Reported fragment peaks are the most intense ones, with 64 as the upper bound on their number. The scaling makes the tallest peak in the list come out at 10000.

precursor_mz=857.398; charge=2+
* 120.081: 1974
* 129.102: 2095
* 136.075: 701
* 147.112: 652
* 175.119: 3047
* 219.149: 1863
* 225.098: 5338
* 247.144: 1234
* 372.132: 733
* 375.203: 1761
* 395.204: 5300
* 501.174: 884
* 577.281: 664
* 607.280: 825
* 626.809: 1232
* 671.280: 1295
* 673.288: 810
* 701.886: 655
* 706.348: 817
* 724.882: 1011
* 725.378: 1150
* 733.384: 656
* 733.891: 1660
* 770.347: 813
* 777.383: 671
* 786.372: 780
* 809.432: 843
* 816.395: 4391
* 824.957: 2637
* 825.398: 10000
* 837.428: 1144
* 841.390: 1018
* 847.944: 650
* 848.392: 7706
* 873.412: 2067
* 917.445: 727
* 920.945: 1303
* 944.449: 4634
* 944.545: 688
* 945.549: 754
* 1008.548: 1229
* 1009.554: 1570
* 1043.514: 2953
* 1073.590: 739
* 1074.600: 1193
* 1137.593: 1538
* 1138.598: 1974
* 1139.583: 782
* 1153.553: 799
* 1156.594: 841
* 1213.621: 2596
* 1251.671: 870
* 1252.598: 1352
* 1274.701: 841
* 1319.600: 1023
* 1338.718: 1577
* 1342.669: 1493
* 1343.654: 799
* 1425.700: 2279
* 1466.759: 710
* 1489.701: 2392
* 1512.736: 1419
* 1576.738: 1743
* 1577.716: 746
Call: HSM(ox)EGLVASLYDYGR (prob. 99%)
Formula: C74H112N20O25S; Calculated mass: 1712.7828 Da; Matched intensity: 60%; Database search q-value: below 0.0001; Precursor neutral mass: 1712.781 Da
Ion assignments:
825.40  precursor-CH4SO^2
848.39  precursor-H2O^2
225.10  b2
395.20  y3
944.45  y8
175.12  y1
1043.51  y9
1213.62  y11
1489.70  y13
1425.70  y13-CH4SO
873.41  y7
1138.60  y10-H2O
1576.74  y14
1342.67  y12
1512.74  y14-CH4SO
671.28  b6
1319.60  b12
841.39  b8
501.17  b4
1156.59  y10
607.28  b6-CH4SO
706.35  b7-CH4SO
770.35  b7
673.29  y5
1139.58  y10-NH3
786.37  y6
372.13  b3
136.08  Imm-Y

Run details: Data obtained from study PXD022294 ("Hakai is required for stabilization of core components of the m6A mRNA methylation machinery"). Derived from Drosophila melanogaster. The sample: strain: S2R+; material: cells; genotype: control knockdown (lacZ dsRNA). Cleavage enzyme: trypsin. Tandem mass spectra were obtained on Q Exactive Plus by means of HCD fragmentation.